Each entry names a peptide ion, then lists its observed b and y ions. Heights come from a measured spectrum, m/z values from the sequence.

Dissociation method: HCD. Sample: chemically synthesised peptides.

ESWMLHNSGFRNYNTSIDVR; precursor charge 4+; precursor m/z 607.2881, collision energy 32
175.119 | 0.09 [y1]
217.082 | 0.04 [b2]
251.653 | 0.02 [y4²⁺]
274.187 | 1.00 [y2]
389.214 | 0.26 [y3]
403.161 | 0.01 [b3]
502.298 | 0.20 [y4]
589.330 | 0.21 [y5]
593.956 | 0.18 [y15³⁺]
619.318 | 0.01 [y10²⁺]
631.650 | 0.08 [y16³⁺]
675.330 | 0.07 [y17³⁺]
690.378 | 0.09 [y6]
692.852 | 0.01 [y11²⁺]
737.357 | 0.05 [y18³⁺]
764.879 | 0.08 [y13²⁺]
811.862 | 0.03 [b13²⁺]
821.900 | 0.23 [y14²⁺]
868.884 | 0.01 [b14²⁺]
890.430 | 0.08 [y15²⁺]
946.972 | 0.06 [y16²⁺]

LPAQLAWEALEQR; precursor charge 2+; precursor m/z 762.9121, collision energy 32
175.119 | 0.10 [y1]
211.144 | 0.29 [b2]
282.181 | 0.17 [b3]
303.178 | 0.31 [y2]
410.240 | 0.66 [b4]
432.220 | 0.13 [y3]
466.235 | 0.01 [y7²⁺]
501.754 | 0.01 [y8²⁺]
523.324 | 0.12 [b5]
545.304 | 0.12 [y4]
558.296 | 0.01 [y9²⁺]
594.361 | 0.08 [b6]
616.341 | 0.37 [y5]
622.325 | 0.02 [y10²⁺]
657.844 | 0.01 [y11²⁺]
706.370 | 0.22 [y12²⁺]
745.384 | 0.41 [y6]
780.440 | 0.02 [b7]
909.483 | 0.02 [b8]
931.463 | 0.80 [y7]
980.520 | 0.03 [b9]
1002.500 | 1.00 [y8]
1093.604 | 0.01 [b10]
1115.584 | 0.53 [y9]
1222.647 | 0.01 [b11]
1243.643 | 0.19 [y10]
1314.680 | 0.32 [y11]
1411.733 | 0.05 [y12]

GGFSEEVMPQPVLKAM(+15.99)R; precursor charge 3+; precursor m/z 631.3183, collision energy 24
175.119 | 0.08 [y1]
262.119 | 0.12 [b3]
349.151 | 0.14 [b4]
415.749 | 0.10 [y7²⁺]
478.193 | 0.07 [b5]
479.779 | 0.04 [y8²⁺]
521.286 | 0.03 [y4]
528.305 | 1.00 [y9²⁺]
593.825 | 0.88 [y10²⁺]
607.236 | 0.05 [b6]
643.360 | 0.74 [y11²⁺]
706.304 | 0.13 [b7]
707.881 | 0.77 [y12²⁺]
772.402 | 0.46 [y13²⁺]
815.918 | 0.68 [y14²⁺]
830.492 | 0.18 [y7]
837.345 | 0.08 [b8]
889.452 | 0.05 [y15²⁺]
1055.603 | 0.12 [y9]